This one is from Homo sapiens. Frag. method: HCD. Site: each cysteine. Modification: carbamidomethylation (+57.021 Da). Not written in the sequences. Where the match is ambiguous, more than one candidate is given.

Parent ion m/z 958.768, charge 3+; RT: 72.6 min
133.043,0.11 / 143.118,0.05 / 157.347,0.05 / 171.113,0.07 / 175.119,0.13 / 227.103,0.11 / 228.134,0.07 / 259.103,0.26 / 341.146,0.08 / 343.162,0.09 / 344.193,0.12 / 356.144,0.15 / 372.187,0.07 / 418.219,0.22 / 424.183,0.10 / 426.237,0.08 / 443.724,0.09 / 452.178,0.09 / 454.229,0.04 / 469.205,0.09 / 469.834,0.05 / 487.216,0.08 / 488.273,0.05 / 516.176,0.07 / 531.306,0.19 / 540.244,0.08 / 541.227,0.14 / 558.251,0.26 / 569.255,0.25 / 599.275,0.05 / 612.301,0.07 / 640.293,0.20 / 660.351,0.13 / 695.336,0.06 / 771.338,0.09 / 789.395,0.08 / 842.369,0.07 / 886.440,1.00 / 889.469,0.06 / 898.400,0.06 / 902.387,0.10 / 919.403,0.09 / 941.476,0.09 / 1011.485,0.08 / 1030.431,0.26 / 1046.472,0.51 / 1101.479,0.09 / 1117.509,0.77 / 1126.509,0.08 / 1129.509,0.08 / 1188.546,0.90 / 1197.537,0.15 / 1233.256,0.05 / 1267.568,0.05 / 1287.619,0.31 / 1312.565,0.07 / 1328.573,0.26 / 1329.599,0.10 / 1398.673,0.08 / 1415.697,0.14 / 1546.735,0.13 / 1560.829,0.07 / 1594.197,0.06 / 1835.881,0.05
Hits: {"SGNLDAPEGGLDAMMQVAACPEEIGWR": "99%"}
Elemental formula: C120H188N34O42S3 | Monoisotopic mass: 2873.2782 Da | Intensity explained: 76% | Protein match: Integrin beta-2 (ITGB2, P05107) | Position in protein: 227-253 | Taxon: Homo sapiens | Residues whose order the peaks leave open: S1-N3, P7-G10, M15-Q16, G25-W26
Assigned peaks: {"imm C(cam)": 133.043, "int GL-CO": 143.118, "int GL": 171.113, "y1": 175.119, "int PE": 227.103, "int NL": 228.134, "b3": 259.103, "int PEGG": 341.146, "int NLD": 343.162, "a4": 344.193, "int PEE": 356.144, "b4": 372.187, "y3": 418.219, "y7 2+": 443.724, "int PEGGL": 454.229, "b5-H2O": 469.205, "b5": 487.216, "int CPEE": 516.176, "y4": 531.306, "b6-H2O": 540.244, "b6-NH3": 541.227, "b6": 558.251, "int PEGGLD": 569.255, "y5": 660.351, "y6": 789.395, "y7": 886.440, "b10": 898.400, "b11": 1011.485, "y8": 1046.472, "y20-H2O 2+": 1101.479, "y9": 1117.509, "b12": 1126.509, "y10": 1188.546, "b13": 1197.537, "y11": 1287.619, "b14": 1328.573, "y13": 1546.735}